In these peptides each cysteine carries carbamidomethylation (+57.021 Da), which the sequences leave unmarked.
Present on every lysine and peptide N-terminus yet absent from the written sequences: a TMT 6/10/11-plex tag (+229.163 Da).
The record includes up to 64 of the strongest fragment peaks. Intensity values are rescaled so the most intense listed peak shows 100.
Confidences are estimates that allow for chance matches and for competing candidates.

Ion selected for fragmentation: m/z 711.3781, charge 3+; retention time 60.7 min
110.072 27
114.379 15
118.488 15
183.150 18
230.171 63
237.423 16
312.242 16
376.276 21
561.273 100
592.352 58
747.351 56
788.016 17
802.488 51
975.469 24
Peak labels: b3 at 561.273, intact tag at 230.171, y3 at 592.352, b4 at 747.351, y5 at 802.488, b6 at 975.469, y1 at 376.276
Plausible peptides:
1. SEDWVEQNLPISEK, probability 90%
Modifications: only the fixed ones
Elemental formula: C89[13C]8H152N20[15N]2O31
Theoretical neutral mass: 2131.1203 Da
Explained intensity: 75%
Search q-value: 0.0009
Protein match: Perilipin (plin3, F1QGJ3)
Position in protein: 174-187
Cleavage: one end was not made by the enzyme
Residues whose order the peaks leave open: S1-D3, V5-E6, Q7-L9, P10-I11, S12-E13

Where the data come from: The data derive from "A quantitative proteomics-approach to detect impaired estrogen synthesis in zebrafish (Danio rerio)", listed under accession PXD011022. The sample was sourced from Danio rerio. Sample details: material: liver; time: 21 days exposure. Peptides were produced with trypsin as the protease. MS instrument: Q Exactive.